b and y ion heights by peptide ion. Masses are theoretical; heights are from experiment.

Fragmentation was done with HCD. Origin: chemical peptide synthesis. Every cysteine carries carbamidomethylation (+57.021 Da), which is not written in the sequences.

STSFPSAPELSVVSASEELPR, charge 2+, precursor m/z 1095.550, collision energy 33
175.12  3.0 "y1"
189.09  13.0 "b2"
272.17  21.0 "y2"
276.12  8.0 "b3"
385.26  14.0 "y3"
423.19  5.0 "b4"
514.30  11.0 "y4"
678.31  4.0 "b7"
730.37  18.0 "y6"
756.90  14.0 "y14^2"
792.42  4.0 "y15^2"
801.41  13.0 "y7"
884.46  18.0 "y17^2"
888.44  45.0 "y8"
957.99  3.0 "y18^2"
987.51  44.0 "y9"
1086.58  19.0 "y10"
1173.61  44.0 "y11"
1286.70  19.0 "y12"
1415.74  6.0 "y13"
1512.79  100.0 "y14"
1583.83  7.0 "y15"
1670.86  6.0 "y16"
1767.91  16.0 "y17"

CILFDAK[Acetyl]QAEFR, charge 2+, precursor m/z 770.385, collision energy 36
175.12  20.0 "y1"
274.12  100.0 "b2"
322.19  34.0 "y2"
387.21  25.0 "b3"
451.23  11.0 "y3"
522.27  15.0 "y4"
650.33  15.0 "y5"
820.43  27.0 "y6"
891.47  80.0 "y7"
1006.50  76.0 "y8"
1153.56  88.0 "y9"
1266.65  85.0 "y10"

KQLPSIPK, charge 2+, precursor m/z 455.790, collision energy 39
147.11  27.0 "y1"
244.17  100.0 "y2"
257.16  6.0 "b2"
357.25  3.0 "y3"
370.24  13.0 "b3"
444.28  2.0 "y4"
541.33  13.0 "y5"
554.33  11.0 "b5"
654.42  6.0 "y6"
667.41  7.0 "b6"
782.48  1.0 "y7"

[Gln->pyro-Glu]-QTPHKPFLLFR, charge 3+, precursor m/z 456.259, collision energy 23
175.12  7.0 "y1"
213.09  9.3 "b2"
218.14  7.0 "y3^2"
274.68  7.0 "y4^2"
322.19  34.9 "y2"
336.68  4.7 "b6^2"
396.74  30.2 "y6^2"
410.21  23.3 "b7^2"
435.27  100.0 "y3"
447.20  20.9 "b4"
460.79  60.5 "y7^2"
466.75  48.8 "b8^2"
523.30  9.3 "b9^2"
529.32  34.9 "y8^2"
548.36  41.9 "y4"
575.29  14.0 "b5"
577.85  30.2 "y9^2"
695.42  7.0 "y5"
792.48  11.6 "y6"
819.41  4.7 "b7"
932.50  2.3 "b8"

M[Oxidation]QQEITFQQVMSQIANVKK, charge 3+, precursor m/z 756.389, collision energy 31
147.11  15.0 "y1"
275.21  20.0 "y2"
276.10  41.0 "b2"
374.28  10.0 "y3"
444.27  8.0 "y8^2"
488.32  16.0 "y4"
509.79  11.0 "y9^2"
533.20  41.0 "b4"
559.36  36.0 "y5"
623.35  2.0 "y11^2"
646.29  38.0 "b5"
672.44  26.0 "y6"
687.38  7.0 "y12^2"
747.33  42.0 "b6"
760.92  10.0 "y13^2"
800.50  16.0 "y7"
811.44  22.0 "y14^2"
867.98  12.0 "y15^2"
887.53  69.0 "y8"
894.40  13.0 "b7"
932.50  15.0 "y16^2"
996.53  17.0 "y17^2"
1018.57  100.0 "y9"
1022.46  12.0 "b8"
1117.64  39.0 "y10"
1150.52  7.0 "b9"
1245.70  23.0 "y11"
1373.76  5.0 "y12"
1520.83  2.0 "y13"

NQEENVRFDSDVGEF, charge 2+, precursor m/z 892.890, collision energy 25
166.09  37.0 "y1"
243.11  69.0 "b2"
295.13  12.0 "y2"
352.15  30.0 "y3"
372.15  27.0 "b3"
451.22  17.0 "y4"
501.19  13.0 "b4"
536.24  2.0 "y9^2"
566.25  3.0 "y5"
566.75  3.0 "b9^2"
610.27  4.0 "b10^2"
615.24  7.0 "b5"
653.28  6.0 "y6"
667.78  100.0 "b11^2"
714.31  22.0 "b6"
717.32  35.0 "b12^2"
745.83  35.0 "b13^2"
768.30  3.0 "y7"
810.35  52.0 "b14^2"
835.87  3.0 "y14^2"
870.41  25.0 "b7"
915.37  5.0 "y8"
1017.47  11.0 "b8"
1071.47  30.0 "y9"
1132.50  21.0 "b9"
1170.54  9.0 "y10"
1219.53  12.0 "b10"
1284.59  13.0 "y11"
1334.56  36.0 "b11"
1413.63  15.0 "y12"
1433.63  39.0 "b12"
1490.65  18.0 "b13"
1542.67  20.0 "y13"
1619.69  3.0 "b14"

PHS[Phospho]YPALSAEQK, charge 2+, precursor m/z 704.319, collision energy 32
147.11  12.0 "y1"
235.12  100.0 "b2"
275.17  15.0 "y2"
402.12  11.0 "b3"
404.21  7.0 "y3"
422.23  2.0 "y8^2"
423.68  1.0 "b7^2"
467.20  36.0 "b8^2"
475.25  12.0 "y4"
562.28  24.0 "y5"
565.18  2.0 "b4"
567.24  2.0 "b10^2"
675.37  10.0 "y6"
733.27  4.0 "b6"
746.40  5.0 "y7"
843.46  66.0 "y8"
846.35  2.0 "b7"
933.39  1.0 "b8"
1004.42  3.0 "b9"
1006.52  23.0 "y9"
1133.47  5.0 "b10"
1173.52  12.0 "y10"
1261.52  2.0 "b11"

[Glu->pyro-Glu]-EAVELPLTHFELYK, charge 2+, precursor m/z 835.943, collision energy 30
147.11  12.0 "y1"
282.14  69.0 "b3"
310.18  16.0 "y2"
411.19  100.0 "b4"
423.26  7.0 "y3"
469.24  2.0 "y7^2"
524.27  12.0 "b5"
525.78  2.0 "y8^2"
552.30  6.0 "y4"
574.31  58.0 "y9^2"
621.32  1.0 "b6"
630.85  18.0 "y10^2"
695.37  4.0 "y11^2"
699.37  8.0 "y5"
744.91  2.0 "y12^2"
835.46  4.0 "b8"
836.43  58.0 "y6"
937.48  14.0 "y7"
972.51  2.0 "b9"
1050.56  7.0 "y8"
1119.58  2.0 "b10"
1147.61  98.0 "y9"
1248.63  6.0 "b11"
1260.70  7.0 "y10"
1361.71  6.0 "b12"
1389.74  3.0 "y11"
1524.77  3.0 "b13"

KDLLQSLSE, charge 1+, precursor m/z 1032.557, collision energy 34
148.06  5.0 "y1"
235.09  36.0 "y2"
244.13  87.0 "b2"
348.18  9.0 "y3"
357.21  100.0 "b3"
435.21  7.0 "y4"
470.30  85.0 "b4"
563.27  18.0 "y5"
598.36  76.0 "b5"
676.35  6.0 "y6"
685.39  63.0 "b6"
798.47  89.0 "b7"
885.50  36.0 "b8"

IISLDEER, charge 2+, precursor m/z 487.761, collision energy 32
175.12  5.0 "y1"
227.18  10.0 "b2"
304.16  6.0 "y2"
314.21  2.0 "b3"
433.20  9.0 "y3"
548.23  8.0 "y4"
661.32  7.0 "y5"
748.35  100.0 "y6"
861.43  12.0 "y7"

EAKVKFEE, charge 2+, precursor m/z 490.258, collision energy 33
148.06  100.0 "y1"
201.09  9.2 "b2"
352.21  6.6 "b6^2"
390.22  39.5 "y6^2"
416.73  36.8 "b7^2"
424.17  26.3 "y3"
425.74  32.9 "y7^2"
428.25  23.7 "b4"
552.27  76.3 "y4"
556.35  5.3 "b5"
651.33  69.7 "y5"
703.41  13.2 "b6"
779.43  36.8 "y6"
832.46  7.9 "b7"
850.47  6.6 "y7"

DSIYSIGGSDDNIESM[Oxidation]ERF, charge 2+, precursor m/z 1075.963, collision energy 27
203.07  7.4 "b2"
316.15  77.8 "b3"
322.19  16.1 "y2"
451.23  25.9 "y3"
479.21  39.5 "b4"
566.25  34.6 "b5"
598.27  14.8 "y4"
679.33  8.6 "b6"
685.30  71.6 "y5"
736.35  7.4 "b7"
736.80  14.8 "y13^2"
793.34  27.1 "y14^2"
814.34  81.5 "y6"
836.86  13.6 "y15^2"
918.39  39.5 "y16^2"
927.42  21.0 "y7"
974.93  6.2 "y17^2"
1041.47  29.6 "y8"
1156.49  21.0 "y9"
1271.52  16.1 "y10"
1337.59  7.4 "b13"
1358.55  17.3 "y11"
1415.57  38.3 "y12"
1472.60  100.0 "y13"
1585.68  7.4 "y14"
1672.71  4.9 "y15"